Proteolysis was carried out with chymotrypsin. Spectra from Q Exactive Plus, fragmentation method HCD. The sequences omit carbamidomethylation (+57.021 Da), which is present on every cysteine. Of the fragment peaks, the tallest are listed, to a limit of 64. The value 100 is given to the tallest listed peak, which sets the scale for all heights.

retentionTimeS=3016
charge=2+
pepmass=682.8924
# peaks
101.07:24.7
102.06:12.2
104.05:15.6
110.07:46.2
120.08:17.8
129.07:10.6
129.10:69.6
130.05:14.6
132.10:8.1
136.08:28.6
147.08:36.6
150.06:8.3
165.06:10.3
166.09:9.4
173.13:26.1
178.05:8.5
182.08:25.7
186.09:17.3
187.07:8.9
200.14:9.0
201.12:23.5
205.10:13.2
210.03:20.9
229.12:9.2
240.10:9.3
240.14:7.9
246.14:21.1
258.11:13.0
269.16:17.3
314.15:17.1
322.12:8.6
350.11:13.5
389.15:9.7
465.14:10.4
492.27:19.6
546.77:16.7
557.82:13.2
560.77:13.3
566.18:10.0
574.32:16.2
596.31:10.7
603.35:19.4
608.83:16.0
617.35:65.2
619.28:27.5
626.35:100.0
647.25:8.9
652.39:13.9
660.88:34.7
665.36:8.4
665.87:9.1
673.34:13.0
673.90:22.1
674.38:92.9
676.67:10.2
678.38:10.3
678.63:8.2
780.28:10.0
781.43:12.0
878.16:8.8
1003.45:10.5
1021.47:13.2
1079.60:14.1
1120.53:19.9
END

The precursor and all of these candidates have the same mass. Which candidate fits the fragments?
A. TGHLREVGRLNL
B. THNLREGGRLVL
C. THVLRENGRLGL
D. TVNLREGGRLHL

Answer: D (TVNLREGGRLHL). Matches among the b and y ions: 3 for A, 2 for B, 2 for C and 7 for D.

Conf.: 99%
Fragment assignments:
102.06,imm(E)
110.07,imm(H)
132.10,y1
173.13,a2
201.12,b2
269.16,y2
492.27,b9(2+)
574.32,y10-NH3(2+)
608.83,b11-NH3(2+)
617.35,b11(2+)
652.39,y6
674.38,prec-NH3(2+)
781.43,y7
1079.60,b10-NH3